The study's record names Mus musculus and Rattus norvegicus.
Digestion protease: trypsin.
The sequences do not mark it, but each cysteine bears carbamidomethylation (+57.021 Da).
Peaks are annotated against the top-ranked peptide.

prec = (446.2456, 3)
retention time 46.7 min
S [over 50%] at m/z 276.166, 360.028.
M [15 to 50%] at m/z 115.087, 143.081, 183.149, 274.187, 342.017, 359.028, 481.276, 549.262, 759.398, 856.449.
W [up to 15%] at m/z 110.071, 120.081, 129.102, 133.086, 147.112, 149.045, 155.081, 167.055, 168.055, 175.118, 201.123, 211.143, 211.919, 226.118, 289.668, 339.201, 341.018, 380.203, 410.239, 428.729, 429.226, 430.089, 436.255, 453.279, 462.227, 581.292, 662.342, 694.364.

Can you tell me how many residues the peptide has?
14 residues.

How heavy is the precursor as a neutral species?
A neutral mass of 1335.715 Da follows from (m/z − 1.00728) × 3.

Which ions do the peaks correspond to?
175.12 [y1 +R] | 276.17 [y2 +T] | 462.23 [y4 +AD] | 549.26 [y5 +S] | 662.34 [y6 +I] | 759.40 [y7 +P] | 380.20 [y7^2] | 856.45 [y8 +P] | 428.73 [y8^2] | 143.08 [b2 +AA] | 481.28 [b6] | 115.09 [a2] | 453.28 [a6] | 155.08 [int GP] | 183.15 [int PL-CO] | 201.12 [int IS] | 211.14 [int PL] | 226.12 [int AGP] | 339.20 [int AGPL] | 581.29 [int PPISAD] | 429.23 [y8^2 iso1]

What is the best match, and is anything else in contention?
AAAGPLPPISADTR - 99%